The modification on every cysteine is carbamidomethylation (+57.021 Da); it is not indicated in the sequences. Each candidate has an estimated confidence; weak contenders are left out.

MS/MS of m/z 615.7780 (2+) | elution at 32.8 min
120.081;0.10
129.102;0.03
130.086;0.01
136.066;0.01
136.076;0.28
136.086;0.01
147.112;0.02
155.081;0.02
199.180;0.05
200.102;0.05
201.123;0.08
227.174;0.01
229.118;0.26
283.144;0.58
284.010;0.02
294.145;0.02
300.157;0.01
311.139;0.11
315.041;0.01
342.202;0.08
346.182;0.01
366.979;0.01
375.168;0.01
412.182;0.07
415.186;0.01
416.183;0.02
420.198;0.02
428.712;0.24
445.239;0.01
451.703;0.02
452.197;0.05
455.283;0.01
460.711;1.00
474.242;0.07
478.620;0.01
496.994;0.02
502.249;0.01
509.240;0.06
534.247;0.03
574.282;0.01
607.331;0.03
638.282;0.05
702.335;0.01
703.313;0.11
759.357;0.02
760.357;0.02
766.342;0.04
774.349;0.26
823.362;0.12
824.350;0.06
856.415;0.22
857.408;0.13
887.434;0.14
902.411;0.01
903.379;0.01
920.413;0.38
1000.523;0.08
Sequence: YFPGQESQM[Oxidation]K
P(correct): 0.99
Modifications: oxidation on M9
Precursor error: +2.3 ppm
Backbone bonds with an ion: 8 of 9
Measured neutral mass: 1229.541 Da
Order not fixed by the main ion series: S7-Q8
Assigned peaks:
120.081;0.10 imm(F)
129.102;0.03 y(1)-H2O
130.086;0.01 y(1)-NH3
136.066;0.01 ?
136.076;0.28 imm(Y)
136.086;0.01 ?
147.112;0.02 y(1)
155.081;0.02 internal PG
199.180;0.05 ?
200.102;0.05 ?
201.123;0.08 ?
227.174;0.01 ?
229.118;0.26 ?
283.144;0.58 a(2)
284.010;0.02 ?
294.145;0.02 y(2)
300.157;0.01 ?
311.139;0.11 b(2)
315.041;0.01 ?
342.202;0.08 ?
346.182;0.01 ?
366.979;0.01 ?
375.168;0.01 ?
412.182;0.07 y(7)^2
415.186;0.01 ?
416.183;0.02 ?
420.198;0.02 ?
428.712;0.24 y(8)-CH4SO^2
445.239;0.01 y(4)-CH4SO
451.703;0.02 y(8)-H2O^2
452.197;0.05 y(8)-NH3^2
455.283;0.01 ?
460.711;1.00 y(8)^2
474.242;0.07 ?
478.620;0.01 ?
496.994;0.02 ?
502.249;0.01 y(9)-CH4SO^2
509.240;0.06 y(4)
534.247;0.03 y(9)^2
574.282;0.01 y(5)-CH4SO
607.331;0.03 ?
638.282;0.05 y(5)
702.335;0.01 ?
703.313;0.11 ?
759.357;0.02 ?
760.357;0.02 ?
766.342;0.04 y(6)
774.349;0.26 ?
823.362;0.12 y(7)
824.350;0.06 ?
856.415;0.22 y(8)-CH4SO
857.408;0.13 ?
887.434;0.14 ?
902.411;0.01 y(8)-H2O
903.379;0.01 y(8)-NH3
920.413;0.38 y(8)
1000.523;0.08 ?

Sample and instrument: Sample: Homo sapiens. Proteins were subjected to digestion with trypsin. Peptides were fragmented with HCD.